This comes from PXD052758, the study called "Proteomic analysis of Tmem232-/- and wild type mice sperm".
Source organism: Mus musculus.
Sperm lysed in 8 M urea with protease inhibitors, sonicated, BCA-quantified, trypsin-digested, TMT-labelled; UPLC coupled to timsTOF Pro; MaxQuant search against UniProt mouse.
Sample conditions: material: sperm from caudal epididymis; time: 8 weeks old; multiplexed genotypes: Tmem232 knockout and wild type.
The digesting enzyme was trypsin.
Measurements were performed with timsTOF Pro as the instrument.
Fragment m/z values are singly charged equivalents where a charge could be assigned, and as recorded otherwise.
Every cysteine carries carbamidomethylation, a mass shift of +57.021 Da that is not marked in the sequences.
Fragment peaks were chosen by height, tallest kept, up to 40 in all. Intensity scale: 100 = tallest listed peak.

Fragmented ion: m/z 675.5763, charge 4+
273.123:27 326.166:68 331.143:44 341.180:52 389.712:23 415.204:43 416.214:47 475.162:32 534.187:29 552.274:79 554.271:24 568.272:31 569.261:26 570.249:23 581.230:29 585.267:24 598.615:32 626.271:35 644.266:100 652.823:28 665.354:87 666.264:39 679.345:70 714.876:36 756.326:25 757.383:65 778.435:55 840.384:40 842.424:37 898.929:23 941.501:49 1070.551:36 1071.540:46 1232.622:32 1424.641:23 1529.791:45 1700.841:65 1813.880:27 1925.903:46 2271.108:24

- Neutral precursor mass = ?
  It is 2698.276 Da, since (m/z − 1.00728) × 4 gives that value.

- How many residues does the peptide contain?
  25 amino acid residues.

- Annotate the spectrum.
  644.266 (b6), 665.354 (y5), 552.274 (y4), 679.345 (y11^2), 1700.841 (y15), 778.435 (y6), 941.501 (y7), 1925.903 (y18-NH3), 1529.791 (y13), 331.143 (b3), 415.204 (y3), 842.424 (y15-NH3^2), 714.876 (y12^2), 1070.551 (y8), 626.271 (b6-H2O), 568.272 (int PDIGGQ)

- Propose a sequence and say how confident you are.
  AVCTPDIGGQGNTASTVEYILHHMK
Certainty: high
Lower-ranked matches: none